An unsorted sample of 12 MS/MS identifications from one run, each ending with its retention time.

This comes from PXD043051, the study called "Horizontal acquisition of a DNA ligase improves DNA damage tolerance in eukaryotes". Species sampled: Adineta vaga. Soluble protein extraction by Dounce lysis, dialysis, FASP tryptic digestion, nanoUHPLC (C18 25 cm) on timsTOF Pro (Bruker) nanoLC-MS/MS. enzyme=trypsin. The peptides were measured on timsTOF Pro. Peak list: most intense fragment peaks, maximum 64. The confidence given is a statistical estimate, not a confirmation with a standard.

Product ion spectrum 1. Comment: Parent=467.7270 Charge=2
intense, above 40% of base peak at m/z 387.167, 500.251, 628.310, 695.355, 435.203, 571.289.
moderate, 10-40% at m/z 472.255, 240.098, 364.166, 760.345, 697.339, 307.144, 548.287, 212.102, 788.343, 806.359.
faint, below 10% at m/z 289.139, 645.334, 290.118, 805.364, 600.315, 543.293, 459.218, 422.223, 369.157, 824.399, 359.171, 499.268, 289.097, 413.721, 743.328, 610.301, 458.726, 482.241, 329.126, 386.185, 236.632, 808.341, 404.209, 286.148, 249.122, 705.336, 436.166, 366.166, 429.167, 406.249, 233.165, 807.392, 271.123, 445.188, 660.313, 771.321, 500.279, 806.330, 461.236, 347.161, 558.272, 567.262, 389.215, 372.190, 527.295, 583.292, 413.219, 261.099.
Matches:
  [Gln->pyro-Glu]-QQFIAGC[Carbamidomethyl]K | 99%
Fragment annotation:
- 387.167: b(3)
- 500.251: b(4)
- 628.310: b(6)
- 695.355: y(6)
- 435.203: y(4)
- 571.289: b(5)
- 472.255: a(4)
- 240.098: b(2)
- 364.166: y(3)
- 760.345: a(7)
- 307.144: y(2)
- 548.287: y(5)
- 212.102: a(2)
- 788.343: b(7)
- 290.118: y(2)-NH3
- 600.315: a(6)
- 543.293: a(5)
- 459.218: parent-NH3++
- 369.157: b(3)-H2O
- 359.171: a(3)
- 289.097: internal AGC[Carbamidomethyl]
- 610.301: b(6)-H2O
- 458.726: parent-H2O++
- 482.241: b(4)-H2O
- 771.321: b(7)-NH3
Retention time: 17.6 min

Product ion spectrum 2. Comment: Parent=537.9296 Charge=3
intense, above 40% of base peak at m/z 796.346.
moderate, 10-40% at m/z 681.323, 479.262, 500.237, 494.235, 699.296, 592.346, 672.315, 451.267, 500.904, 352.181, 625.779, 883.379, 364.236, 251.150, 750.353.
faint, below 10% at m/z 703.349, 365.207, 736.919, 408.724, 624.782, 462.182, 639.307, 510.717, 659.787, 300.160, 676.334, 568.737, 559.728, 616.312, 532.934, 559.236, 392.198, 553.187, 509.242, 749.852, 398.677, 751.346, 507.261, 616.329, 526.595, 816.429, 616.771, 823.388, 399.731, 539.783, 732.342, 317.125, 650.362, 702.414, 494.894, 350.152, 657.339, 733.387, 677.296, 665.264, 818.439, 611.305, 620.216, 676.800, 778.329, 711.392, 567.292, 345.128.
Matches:
  IHLIDHSPC[Carbamidomethyl]FGMGK | 99%
Fragment annotation:
- 796.346: y(7)
- 681.323: y(12)++
- 479.262: internal HLID
- 500.237: y(13)+++
- 699.296: y(6)
- 592.346: b(5)
- 672.315: y(12)-H2O++
- 883.379: y(8)
- 364.236: b(3)
- 251.150: b(2)
- 750.353: y(13)++ isotope
- 365.207: b(6)++
- 408.724: b(7)++
- 624.782: y(11)++
- 462.182: internal PC[Carbamidomethyl]FG
- 639.307: b(11)++
- 510.717: y(9)++
- 559.728: y(10)-NH3++
- 559.236: y(10)-H2O++
- 392.198: y(4)
- 749.852: y(13)++
- 398.677: y(7)++
- 816.429: b(7)
- 350.152: y(6)++
- 711.392: b(6)-H2O
Retention time: 41.1 min

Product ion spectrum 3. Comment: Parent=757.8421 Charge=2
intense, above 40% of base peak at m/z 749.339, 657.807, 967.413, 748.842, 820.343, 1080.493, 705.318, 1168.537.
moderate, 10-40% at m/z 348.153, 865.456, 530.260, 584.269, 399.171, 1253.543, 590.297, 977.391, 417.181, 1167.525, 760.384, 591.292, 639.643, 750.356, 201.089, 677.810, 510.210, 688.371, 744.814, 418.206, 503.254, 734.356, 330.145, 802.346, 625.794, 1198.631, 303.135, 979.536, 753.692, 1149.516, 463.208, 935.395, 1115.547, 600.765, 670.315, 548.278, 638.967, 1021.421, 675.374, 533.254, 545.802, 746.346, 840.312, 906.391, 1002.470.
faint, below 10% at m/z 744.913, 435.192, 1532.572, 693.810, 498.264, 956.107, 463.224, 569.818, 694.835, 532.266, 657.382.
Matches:
  EAFSLFDDRGDDK | 99%
Fragment annotation:
- 749.339: parent-NH3++
- 657.807: y(11)++
- 967.413: y(8)
- 748.842: parent-H2O++
- 820.343: y(7)
- 1080.493: y(9)
- 705.318: y(6)
- 348.153: b(3)
- 530.260: b(5)-H2O
- 584.269: y(10)++
- 1253.543: b(11)
- 590.297: y(5)
- 417.181: b(4)-H2O
- 1167.525: y(10)
- 201.089: b(2)
- 330.145: b(3)-H2O
- 802.346: y(7)-H2O
- 1149.516: y(10)-H2O
- 548.278: b(5)
- 435.192: b(4)
Retention time: 49.3 min

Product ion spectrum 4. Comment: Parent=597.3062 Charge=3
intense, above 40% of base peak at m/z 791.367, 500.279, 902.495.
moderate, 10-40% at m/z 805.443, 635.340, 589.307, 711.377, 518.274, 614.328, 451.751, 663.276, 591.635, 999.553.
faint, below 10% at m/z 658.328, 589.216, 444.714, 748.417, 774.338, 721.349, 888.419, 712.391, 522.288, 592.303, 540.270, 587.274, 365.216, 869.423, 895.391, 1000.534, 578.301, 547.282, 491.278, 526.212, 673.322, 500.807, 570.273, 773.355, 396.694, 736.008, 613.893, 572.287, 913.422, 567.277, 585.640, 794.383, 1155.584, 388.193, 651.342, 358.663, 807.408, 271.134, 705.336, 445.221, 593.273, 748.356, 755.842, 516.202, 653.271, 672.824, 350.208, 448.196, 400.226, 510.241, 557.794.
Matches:
  KFGNAASDPPGINTATTK | 99%
Fragment annotation:
- 791.367: b(8)
- 500.279: y(10)++
- 902.495: y(9)
- 805.443: y(8)
- 635.340: y(6)
- 589.307: b(6)
- 518.274: b(5)
- 451.751: y(9)++
- 591.635: parent-NH3+++
- 999.553: y(10)
- 658.328: b(7)-H2O
- 444.714: b(9)++
- 748.417: y(7)
- 774.338: b(8)-NH3
- 721.349: b(15)++
- 888.419: b(9)
- 592.303: y(12)-H2O++
- 365.216: internal PPGI
- 578.301: b(12)++
- 491.278: y(10)-H2O++
- 773.355: b(8)-H2O
- 572.287: b(6)-NH3
- 1155.584: b(12)
- 557.794: y(11)++
Retention time: 26.9 min

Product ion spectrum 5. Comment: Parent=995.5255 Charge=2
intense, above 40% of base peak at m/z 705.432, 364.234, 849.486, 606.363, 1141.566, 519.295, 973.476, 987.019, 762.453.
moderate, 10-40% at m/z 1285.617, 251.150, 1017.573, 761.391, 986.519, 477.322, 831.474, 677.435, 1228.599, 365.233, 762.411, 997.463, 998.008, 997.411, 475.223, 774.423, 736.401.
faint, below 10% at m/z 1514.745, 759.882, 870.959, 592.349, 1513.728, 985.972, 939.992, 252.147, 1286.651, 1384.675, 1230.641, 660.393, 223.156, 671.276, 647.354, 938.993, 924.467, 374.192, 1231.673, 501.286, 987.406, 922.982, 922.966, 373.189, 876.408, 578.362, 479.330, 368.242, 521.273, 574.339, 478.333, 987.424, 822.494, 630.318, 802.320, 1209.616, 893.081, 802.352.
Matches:
  LHIIEVGSPAPDNQPFQK | 99%
Fragment annotation:
- 705.432: b(6)
- 364.234: b(3)
- 849.486: b(8)
- 606.363: b(5)
- 1141.566: y(10)
- 519.295: y(4)
- 973.476: y(8)
- 987.019: parent-NH3++
- 762.453: b(7)
- 1285.617: y(12)
- 251.150: b(2)
- 1017.573: b(10)
- 761.391: y(6)
- 986.519: parent-H2O++
- 477.322: b(4)
- 831.474: b(8)-H2O
- 677.435: a(6)
- 1228.599: y(11)
- 1513.728: y(14)
- 1384.675: y(13)
- 223.156: a(2)
- 647.354: y(5)
- 938.993: y(17)++
- 501.286: y(4)-H2O
- 373.189: internal QPF
Retention time: 51.2 min

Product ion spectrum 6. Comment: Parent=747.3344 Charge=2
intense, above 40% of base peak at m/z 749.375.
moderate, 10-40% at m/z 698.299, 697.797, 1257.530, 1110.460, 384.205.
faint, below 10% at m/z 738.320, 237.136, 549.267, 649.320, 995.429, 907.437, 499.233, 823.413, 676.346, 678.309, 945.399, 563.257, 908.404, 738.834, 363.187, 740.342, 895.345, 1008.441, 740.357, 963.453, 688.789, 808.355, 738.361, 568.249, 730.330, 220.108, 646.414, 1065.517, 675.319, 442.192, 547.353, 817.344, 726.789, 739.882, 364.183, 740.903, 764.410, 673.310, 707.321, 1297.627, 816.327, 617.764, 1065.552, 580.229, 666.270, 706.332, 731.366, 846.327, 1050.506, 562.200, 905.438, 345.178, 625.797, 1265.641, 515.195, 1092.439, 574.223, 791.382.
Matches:
  VHFDSTEEWTDK | 99%
Fragment annotation:
- 698.299: y(11)++ isotope
- 697.797: y(11)++
- 1257.530: y(10)
- 1110.460: y(9)
- 384.205: b(3)
- 738.320: parent-H2O++
- 237.136: b(2)
- 549.267: y(4)
- 995.429: y(8)
- 499.233: b(4)
- 678.309: y(5)
- 945.399: b(8)
- 908.404: y(7)
- 363.187: y(3)
- 688.789: y(11)-H2O++
- 568.249: b(5)-H2O
- 345.178: y(3)-H2O
- 1092.439: y(9)-H2O
Retention time: 35.2 min

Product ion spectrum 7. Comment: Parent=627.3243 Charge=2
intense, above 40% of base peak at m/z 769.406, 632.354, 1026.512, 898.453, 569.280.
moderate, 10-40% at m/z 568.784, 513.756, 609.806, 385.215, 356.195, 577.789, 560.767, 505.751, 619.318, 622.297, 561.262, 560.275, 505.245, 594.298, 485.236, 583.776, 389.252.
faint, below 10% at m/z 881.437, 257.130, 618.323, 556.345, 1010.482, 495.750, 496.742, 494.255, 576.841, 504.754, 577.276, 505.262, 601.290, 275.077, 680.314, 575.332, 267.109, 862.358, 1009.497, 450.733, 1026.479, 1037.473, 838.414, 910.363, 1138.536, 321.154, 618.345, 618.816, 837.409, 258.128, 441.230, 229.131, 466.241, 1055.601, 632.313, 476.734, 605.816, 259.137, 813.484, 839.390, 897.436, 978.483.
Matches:
  VQQEHGWLTR | 99%
Fragment annotation:
- 769.406: y(6)
- 632.354: y(5)
- 1026.512: y(8)
- 898.453: y(7)
- 569.280: y(9)-NH3++
- 568.784: y(9)-H2O++
- 513.756: y(8)++
- 385.215: y(6)++
- 356.195: b(3)
- 577.789: y(9)++
- 622.297: b(5)
- 505.245: y(8)-NH3++
- 594.298: a(5)
- 485.236: b(4)
- 389.252: y(3)
- 881.437: y(7)-NH3
- 618.323: parent-H2O++
- 494.255: internal HGWL
- 504.754: y(8)-H2O++
- 575.332: y(4)
- 267.109: internal EH
- 1009.497: y(8)-NH3
- 618.816: parent-NH3++
- 259.137: y(2)-NH3
- 978.483: b(8)
Retention time: 17.8 min

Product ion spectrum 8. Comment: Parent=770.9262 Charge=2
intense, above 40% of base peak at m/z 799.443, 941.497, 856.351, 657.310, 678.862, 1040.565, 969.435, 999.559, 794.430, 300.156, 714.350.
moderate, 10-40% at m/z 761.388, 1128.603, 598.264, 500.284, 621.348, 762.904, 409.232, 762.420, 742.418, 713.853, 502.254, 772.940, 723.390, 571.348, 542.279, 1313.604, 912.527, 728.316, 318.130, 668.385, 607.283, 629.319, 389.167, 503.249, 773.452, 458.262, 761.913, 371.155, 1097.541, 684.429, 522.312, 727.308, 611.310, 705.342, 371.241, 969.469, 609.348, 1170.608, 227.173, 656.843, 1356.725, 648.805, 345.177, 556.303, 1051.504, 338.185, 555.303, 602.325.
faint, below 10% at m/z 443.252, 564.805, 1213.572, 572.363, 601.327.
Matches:
  AIDLESLGKNEVPR | 99%
Fragment annotation:
- 799.443: y(7)
- 678.862: y(12)++
- 999.559: y(9)
- 300.156: b(3)
- 1128.603: y(10)
- 500.284: y(4)
- 621.348: y(11)++
- 742.418: y(6)
- 542.279: b(5)
- 912.527: y(8)
- 629.319: b(6)
- 761.913: parent-H2O++
- 611.310: b(6)-H2O
- 371.241: y(3)
- 1170.608: b(11)
- 1356.725: y(12)
- 443.252: internal LESL
- 564.805: y(10)++
Retention time: 49.7 min

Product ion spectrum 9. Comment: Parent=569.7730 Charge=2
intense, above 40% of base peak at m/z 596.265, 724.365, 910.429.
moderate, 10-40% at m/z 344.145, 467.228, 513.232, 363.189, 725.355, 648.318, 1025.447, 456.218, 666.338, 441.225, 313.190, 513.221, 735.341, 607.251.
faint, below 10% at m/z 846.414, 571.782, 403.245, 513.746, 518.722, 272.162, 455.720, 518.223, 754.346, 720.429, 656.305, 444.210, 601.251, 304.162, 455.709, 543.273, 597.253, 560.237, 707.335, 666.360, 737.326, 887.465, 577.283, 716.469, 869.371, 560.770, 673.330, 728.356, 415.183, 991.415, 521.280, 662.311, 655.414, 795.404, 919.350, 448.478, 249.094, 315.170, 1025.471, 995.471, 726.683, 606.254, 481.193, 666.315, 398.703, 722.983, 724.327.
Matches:
  LDDAKEYER | 99%
Fragment annotation:
- 596.265: y(4)
- 724.365: y(5)
- 910.429: y(7)
- 344.145: b(3)
- 467.228: y(3)
- 513.232: y(8)++
- 1025.447: y(8)
- 455.720: y(7)++
- 444.210: internal DAKE
- 304.162: y(2)
- 543.273: b(5)
- 707.335: y(5)-NH3
- 560.770: parent-H2O++
- 415.183: b(4)
- 795.404: y(6)
- 315.170: internal DAK
Retention time: 10.0 min

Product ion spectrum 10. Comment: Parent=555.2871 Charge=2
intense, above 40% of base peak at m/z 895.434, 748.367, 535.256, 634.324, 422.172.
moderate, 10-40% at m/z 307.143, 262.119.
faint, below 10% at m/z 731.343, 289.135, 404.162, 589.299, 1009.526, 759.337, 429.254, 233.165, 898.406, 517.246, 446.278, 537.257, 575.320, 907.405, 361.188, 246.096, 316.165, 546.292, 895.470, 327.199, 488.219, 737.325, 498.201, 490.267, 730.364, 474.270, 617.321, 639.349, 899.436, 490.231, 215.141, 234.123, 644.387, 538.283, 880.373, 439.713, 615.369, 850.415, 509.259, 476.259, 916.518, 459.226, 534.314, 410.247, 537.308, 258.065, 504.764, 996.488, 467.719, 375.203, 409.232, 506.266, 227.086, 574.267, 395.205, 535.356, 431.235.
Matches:
  TLFNVIDC[Carbamidomethyl]K | 99%
Fragment annotation:
- 895.434: y(7)
- 748.367: y(6)
- 535.256: y(4)
- 634.324: y(5)
- 422.172: y(3)
- 307.143: y(2)
- 262.119: internal FN
- 731.343: y(6)-NH3
- 289.135: y(2)-H2O
- 404.162: y(3)-H2O
- 517.246: y(4)-H2O
- 575.320: b(5)
- 361.188: internal FNV
- 488.219: internal VIDC[Carbamidomethyl]
- 730.364: y(6)-H2O
- 474.270: internal LFNV
- 215.141: b(2)
- 234.123: internal FN-CO
- 439.713: y(7)-NH3++
- 459.226: b(4)-NH3
- 504.764: y(8)++
- 375.203: internal LFN
Retention time: 53.0 min

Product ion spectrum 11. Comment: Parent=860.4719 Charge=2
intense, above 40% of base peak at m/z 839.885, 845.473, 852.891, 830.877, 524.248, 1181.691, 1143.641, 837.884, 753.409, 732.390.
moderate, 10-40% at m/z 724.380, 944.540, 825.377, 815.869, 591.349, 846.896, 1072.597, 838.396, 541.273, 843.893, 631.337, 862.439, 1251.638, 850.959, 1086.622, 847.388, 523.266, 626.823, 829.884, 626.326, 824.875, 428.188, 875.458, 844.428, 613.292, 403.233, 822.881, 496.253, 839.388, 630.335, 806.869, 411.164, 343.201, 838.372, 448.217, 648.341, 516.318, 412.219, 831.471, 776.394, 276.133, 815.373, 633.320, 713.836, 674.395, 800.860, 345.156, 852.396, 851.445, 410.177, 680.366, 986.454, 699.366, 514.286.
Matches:
  TIQSFAQVLTDLQQK | 99%
Fragment annotation:
- 845.473: y(7)
- 1143.641: y(10)
- 753.409: y(13)++
- 732.390: y(6)
- 944.540: y(8)
- 1072.597: y(9)
- 631.337: y(5)
- 875.458: b(8)
- 403.233: y(3)
- 630.335: b(6)-H2O
- 343.201: b(3)
- 648.341: b(6)
- 516.318: y(4)
- 412.219: b(4)-H2O
- 776.394: b(7)
- 680.366: y(12)-H2O++
Retention time: 79.9 min

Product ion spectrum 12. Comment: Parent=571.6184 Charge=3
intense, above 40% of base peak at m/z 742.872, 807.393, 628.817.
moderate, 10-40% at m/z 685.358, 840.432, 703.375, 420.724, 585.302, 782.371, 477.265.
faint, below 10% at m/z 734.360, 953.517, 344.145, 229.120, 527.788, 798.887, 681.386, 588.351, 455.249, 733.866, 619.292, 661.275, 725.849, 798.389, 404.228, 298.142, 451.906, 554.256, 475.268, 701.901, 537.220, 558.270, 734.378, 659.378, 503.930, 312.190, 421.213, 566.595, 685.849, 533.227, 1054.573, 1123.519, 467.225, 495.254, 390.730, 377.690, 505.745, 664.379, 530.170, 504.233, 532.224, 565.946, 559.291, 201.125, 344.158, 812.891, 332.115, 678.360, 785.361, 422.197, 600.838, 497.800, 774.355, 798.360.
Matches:
  VEDLSDTLHDIATQR | 99%
Fragment annotation:
- 742.872: y(13)++
- 807.393: y(14)++
- 628.817: y(11)++
- 685.358: y(12)++
- 840.432: y(7)
- 703.375: y(6)
- 420.724: y(7)++
- 585.302: y(10)++
- 477.265: y(8)++
- 734.360: y(13)-NH3++
- 953.517: y(8)
- 344.145: b(3)
- 229.120: b(2)
- 527.788: y(9)++
- 798.887: y(14)-NH3++
- 588.351: y(5)
- 733.866: y(13)-H2O++
- 798.389: y(14)-H2O++
- 404.228: y(3)
- 554.256: b(10)-H2O++
- 475.268: y(4)
- 1054.573: y(9)
- 467.225: internal DTLH
- 505.745: b(9)++
- 565.946: parent-NH3+++
- 201.125: a(2)
Retention time: 59.4 min